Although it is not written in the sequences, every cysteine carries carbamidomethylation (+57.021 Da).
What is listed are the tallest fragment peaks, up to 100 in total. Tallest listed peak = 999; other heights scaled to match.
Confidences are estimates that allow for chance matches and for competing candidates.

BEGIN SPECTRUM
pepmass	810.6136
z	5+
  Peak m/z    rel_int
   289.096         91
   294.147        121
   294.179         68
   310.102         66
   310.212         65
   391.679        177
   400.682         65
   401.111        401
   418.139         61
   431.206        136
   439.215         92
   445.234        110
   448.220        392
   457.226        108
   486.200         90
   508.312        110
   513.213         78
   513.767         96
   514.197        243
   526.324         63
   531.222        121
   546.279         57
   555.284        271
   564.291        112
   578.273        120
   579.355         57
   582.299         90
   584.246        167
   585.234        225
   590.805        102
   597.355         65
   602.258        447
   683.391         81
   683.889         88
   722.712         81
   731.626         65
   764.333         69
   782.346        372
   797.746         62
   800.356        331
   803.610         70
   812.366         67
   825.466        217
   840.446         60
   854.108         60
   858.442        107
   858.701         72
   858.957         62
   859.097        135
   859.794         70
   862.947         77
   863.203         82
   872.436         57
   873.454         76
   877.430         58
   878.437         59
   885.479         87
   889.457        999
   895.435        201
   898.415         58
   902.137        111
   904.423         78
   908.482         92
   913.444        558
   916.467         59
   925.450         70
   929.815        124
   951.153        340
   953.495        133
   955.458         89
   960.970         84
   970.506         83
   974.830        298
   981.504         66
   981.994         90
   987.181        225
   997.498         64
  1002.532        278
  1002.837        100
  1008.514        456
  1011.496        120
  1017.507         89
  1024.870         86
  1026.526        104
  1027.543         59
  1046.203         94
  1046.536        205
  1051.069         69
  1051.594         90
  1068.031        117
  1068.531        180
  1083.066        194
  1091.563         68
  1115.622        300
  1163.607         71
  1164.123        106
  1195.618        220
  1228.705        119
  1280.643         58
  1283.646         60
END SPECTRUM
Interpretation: QCELAPTLLTAM[Oxidation]EGKPQPQQDSLMHLLIPTLFHM[Oxidation]K (0.99)
Elemental formula: C178H290N46O53S4 | Calculated monoisotopic mass: 4048.0294 Da | Precursor error: +0.5 ppm | Taxon: Homo sapiens | Stretches of unproven order: Q1-C2, P6-T7, E13-K15, P16-Q17, P18-Q19, Q20-M24, P29-L31, M34-K35
Ions assigned: 294.147 [y2], 431.206 [y3], 578.273 [y4], 889.457 [y7], 445.234 [y7++], 1002.532 [y8], 1115.622 [y9], 1228.705 [y10], 683.391 [y11++], 970.506 [y16++], 1083.066 [y18++], 1195.618 [y20++], 902.137 [y23+++], 951.153 [y24+++], 974.830 [y25+++], 1008.514 [y26+++], 1046.203 [y27+++], 289.096 [b2], 418.139 [b3], 531.222 [b4], 602.258 [b5], 800.356 [b7], 913.444 [b8], 1026.526 [b9], 825.466 [y7-CH4SO], 872.436 [y7-NH3], 840.446 [y14-NH3++], 1051.069 [y18-CH4SO++], 1163.607 [y20-CH4SO++], 401.111 [b3-NH3], 513.213 [b4-H2O], 514.197 [b4-NH3], 584.246 [b5-H2O], 585.234 [b5-NH3], 782.346 [b7-H2O], 895.435 [b8-H2O], 526.324 [PTLLT internal], 597.355 [PTLLTA internal], 683.889 [y11++ 13C], 1027.543 [b9 13C], 1046.536 [y27+++ 13C], 1164.123 [y20-CH4SO++ 13C]

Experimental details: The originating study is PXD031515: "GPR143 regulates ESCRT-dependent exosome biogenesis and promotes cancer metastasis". The sample analysed here came from Homo sapiens. Recorded on Q Exactive.